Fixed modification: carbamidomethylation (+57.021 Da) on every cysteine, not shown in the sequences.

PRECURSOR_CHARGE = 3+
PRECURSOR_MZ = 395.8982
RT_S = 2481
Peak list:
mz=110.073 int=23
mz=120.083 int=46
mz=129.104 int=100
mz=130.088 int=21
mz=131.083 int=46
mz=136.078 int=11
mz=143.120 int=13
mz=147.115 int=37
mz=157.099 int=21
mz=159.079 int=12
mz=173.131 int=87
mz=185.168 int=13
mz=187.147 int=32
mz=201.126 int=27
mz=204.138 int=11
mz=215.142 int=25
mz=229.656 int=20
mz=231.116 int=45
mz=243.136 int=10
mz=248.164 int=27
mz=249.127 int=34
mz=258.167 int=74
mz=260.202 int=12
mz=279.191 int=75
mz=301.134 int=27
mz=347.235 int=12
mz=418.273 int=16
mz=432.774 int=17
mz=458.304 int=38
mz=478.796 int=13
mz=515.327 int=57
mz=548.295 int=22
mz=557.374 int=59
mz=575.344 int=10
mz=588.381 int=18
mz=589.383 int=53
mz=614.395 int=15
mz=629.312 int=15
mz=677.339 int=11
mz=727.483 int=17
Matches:
1. SAYHIGVPLTK (confidence 0.99)
Molecular formula: C55H88N14O15
Monoisotopic mass: 1184.6554 Da
Error: +14.7 ppm
Cleavages seen: 8 of 10
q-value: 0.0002
Observed mass: 1184.673 Da
Assigned peaks:
- Imm-H, 110.07
- y1-H2O, 129.10
- y1-NH3, 130.09
- a2, 131.08
- Imm-Y, 136.08
- y1, 147.12
- b2, 159.08
- y4 2+, 229.66
- y2, 248.16
- y5 2+, 279.19
- y8 2+, 432.77
- y4, 458.30
- y5, 557.37
- y6, 614.40
- b6, 629.31
- y7, 727.48

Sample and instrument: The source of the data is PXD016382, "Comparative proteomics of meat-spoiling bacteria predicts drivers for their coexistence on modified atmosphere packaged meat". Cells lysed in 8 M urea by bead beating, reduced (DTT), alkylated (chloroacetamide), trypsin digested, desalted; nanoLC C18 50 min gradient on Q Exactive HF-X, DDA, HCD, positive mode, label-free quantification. Experimental condition: material: bacterial cells; medium: meat simulation medium; time: exponential growth phase. Digestion was done with trypsin. Acquisition: HCD on Q Exactive HF-X.